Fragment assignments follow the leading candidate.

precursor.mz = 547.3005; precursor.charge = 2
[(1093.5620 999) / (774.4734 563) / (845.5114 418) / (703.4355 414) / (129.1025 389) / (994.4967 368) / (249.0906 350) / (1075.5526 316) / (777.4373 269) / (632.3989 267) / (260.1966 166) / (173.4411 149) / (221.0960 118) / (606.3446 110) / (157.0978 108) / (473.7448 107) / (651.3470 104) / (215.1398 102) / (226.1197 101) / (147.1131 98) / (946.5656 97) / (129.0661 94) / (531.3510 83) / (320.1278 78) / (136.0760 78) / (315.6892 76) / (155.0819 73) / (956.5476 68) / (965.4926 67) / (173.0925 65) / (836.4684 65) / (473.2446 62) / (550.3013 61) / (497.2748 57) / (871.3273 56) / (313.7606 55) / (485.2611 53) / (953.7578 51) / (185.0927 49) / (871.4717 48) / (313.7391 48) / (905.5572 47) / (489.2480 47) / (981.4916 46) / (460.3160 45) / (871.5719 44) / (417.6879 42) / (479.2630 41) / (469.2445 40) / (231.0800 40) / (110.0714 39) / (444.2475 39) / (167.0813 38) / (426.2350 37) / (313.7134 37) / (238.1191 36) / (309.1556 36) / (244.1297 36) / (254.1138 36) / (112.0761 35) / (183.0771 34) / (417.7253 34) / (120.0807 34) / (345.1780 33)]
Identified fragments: 147.1131 y1; 260.1966 y2; 460.3160 y4; 531.3510 y5; 632.3989 y6; 703.4355 y7; 774.4734 y8; 845.5114 y9; 946.5656 y10; 249.0906 b2; 320.1278 b3; 129.1025 y1-H2O; 185.0927 b2-CH4SO; 231.0800 b2-H2O; 221.0960 a2; 226.1197 int TAA-H2O; 244.1297 int TAA; 345.1780 int ATAT
Top candidate: M(+15.99)TAAATATVLK - 99%
Share of listed intensity explained: 43%
From protein: Pleckstrin homology-like domain family A member 3 (PHLDA3, Q9Y5J5)
Organism: Homo sapiens
Residues whose order the peaks leave open: T8-V9

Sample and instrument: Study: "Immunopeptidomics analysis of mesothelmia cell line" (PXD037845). Material from Homo sapiens was analysed. No protease was used to prepare these peptides. Analysis was carried out on Orbitrap Fusion.